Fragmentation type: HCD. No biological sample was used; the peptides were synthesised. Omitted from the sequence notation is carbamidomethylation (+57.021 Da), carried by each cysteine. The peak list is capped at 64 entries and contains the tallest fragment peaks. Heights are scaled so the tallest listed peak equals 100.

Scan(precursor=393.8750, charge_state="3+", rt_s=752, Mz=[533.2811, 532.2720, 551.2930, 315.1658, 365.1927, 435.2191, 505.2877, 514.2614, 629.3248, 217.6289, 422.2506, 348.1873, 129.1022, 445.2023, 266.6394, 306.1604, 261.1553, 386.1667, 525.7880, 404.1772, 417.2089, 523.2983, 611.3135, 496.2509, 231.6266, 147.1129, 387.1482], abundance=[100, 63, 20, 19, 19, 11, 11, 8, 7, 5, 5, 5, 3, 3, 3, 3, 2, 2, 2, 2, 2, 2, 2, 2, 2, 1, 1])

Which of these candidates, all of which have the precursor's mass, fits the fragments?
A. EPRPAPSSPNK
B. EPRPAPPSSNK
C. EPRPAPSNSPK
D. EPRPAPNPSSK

The answer is EPRPAPPSSNK, option B. Matched b and y ion counts: 8 for A, 10 for B, 7 for C and 7 for D.

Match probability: 99%
Peak identities:
y1-H2O 129.1022
y1 147.1129
b4-H2O++ 231.6266
y2 261.1553
y5++ 266.6394
y6-H2O++ 306.1604
y6++ 315.1658
y3 348.1873
b3-H2O 365.1927
int(PSSN) 386.1667
y4-H2O 417.2089
int(PRPA) 422.2506
y4 435.2191
y5-H2O 514.2614
a5 523.2983
y10++ 525.7880
y5 532.2720
b5-H2O 533.2811
b5 551.2930
y6-H2O 611.3135
y6 629.3248